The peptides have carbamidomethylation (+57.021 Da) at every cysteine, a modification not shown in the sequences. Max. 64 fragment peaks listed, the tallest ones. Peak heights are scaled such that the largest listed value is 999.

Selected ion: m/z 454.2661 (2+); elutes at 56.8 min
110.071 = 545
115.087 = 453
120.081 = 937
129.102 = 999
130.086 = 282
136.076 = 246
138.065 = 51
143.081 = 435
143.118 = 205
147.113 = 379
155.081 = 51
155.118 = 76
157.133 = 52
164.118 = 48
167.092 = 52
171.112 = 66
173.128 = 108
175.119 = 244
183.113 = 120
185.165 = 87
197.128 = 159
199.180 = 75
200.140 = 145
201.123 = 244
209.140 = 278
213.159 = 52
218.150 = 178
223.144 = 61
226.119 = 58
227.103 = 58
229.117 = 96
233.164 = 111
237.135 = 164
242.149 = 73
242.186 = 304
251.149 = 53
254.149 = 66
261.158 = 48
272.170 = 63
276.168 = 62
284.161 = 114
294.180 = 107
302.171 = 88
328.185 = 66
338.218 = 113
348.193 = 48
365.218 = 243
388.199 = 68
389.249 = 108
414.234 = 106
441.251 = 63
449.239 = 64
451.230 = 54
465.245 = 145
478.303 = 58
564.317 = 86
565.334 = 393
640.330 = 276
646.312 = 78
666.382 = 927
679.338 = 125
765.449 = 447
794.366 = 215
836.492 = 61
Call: AAVTSLFAK
Probability correct: 0.99
Next best: none close
Modifications: none
Chemical formula: C42H70N10O12
Error: +0.2 ppm
Share of listed intensity explained: 59%
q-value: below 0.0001
Protein match: Hemoglobin fetal subunit beta (P02081)
Interpreted peaks: 115.087: a2, 120.081: Imm-F, 129.102: y1-18, 130.086: y1-17, 143.081: b2, 143.118: int AV-28, 147.113: y1, 171.112: int AV, 200.140: y2-18, 201.123: y2-17, 218.150: y2, 233.164: int LF-28, 242.149: b3, 261.158: int LF, 284.161: int TSL-18, 302.171: int TSL, 348.193: y3-17, 365.218: y3, 449.239: int TSLF, 478.303: y4, 565.334: y5, 666.382: y6, 765.449: y7, 836.492: y8

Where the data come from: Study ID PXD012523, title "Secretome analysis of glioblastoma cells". The biological material was derived from Homo sapiens. Sample conditions: strain: LN308 glioblastoma cell line; material: conditioned medium (secretome); medium: serum-free DMEM; extract: ethanol-precipitated proteins, tryptic digest. The digesting enzyme was trypsin. The mass spectrometer used for acquisition was Q Exactive.